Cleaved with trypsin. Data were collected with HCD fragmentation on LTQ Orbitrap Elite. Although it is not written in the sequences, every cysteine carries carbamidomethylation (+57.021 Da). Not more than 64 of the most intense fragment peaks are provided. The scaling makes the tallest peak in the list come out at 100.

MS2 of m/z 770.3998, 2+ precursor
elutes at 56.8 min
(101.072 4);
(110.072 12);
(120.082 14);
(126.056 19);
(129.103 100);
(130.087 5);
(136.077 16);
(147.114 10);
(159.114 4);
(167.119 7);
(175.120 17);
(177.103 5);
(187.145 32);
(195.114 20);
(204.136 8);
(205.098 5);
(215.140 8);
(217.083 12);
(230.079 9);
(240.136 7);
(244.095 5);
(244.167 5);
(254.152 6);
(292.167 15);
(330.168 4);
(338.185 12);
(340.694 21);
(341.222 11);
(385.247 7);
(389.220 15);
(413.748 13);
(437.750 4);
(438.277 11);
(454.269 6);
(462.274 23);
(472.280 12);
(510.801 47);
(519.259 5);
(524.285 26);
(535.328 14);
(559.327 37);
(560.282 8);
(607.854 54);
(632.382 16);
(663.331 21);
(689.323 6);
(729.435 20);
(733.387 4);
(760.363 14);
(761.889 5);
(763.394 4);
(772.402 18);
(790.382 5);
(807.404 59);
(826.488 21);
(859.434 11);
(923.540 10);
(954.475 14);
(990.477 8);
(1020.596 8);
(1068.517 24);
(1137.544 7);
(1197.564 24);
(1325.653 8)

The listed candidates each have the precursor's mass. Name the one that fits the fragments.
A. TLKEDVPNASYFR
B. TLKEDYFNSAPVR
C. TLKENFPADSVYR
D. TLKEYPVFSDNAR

Answer C: TLKENFPADSVYR. Matching b and y ions: 7 for A, 7 for B, 12 for C and 7 for D.

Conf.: 99%
Ion assignments: imm(F) = 120.082, imm(Y) = 136.077, y1 = 175.120, a2 = 187.145, b2 = 215.140, y2 = 338.185, b4-H2O = 454.269, b4 = 472.280, internal KENF = 519.259, y4 = 524.285, y11(2+) = 663.331, b6 = 733.387, precursor-NH3(2+) = 761.889, y7-NH3 = 790.382, y7 = 807.404, y8 = 954.475, y9 = 1068.517, y10 = 1197.564, y11 = 1325.653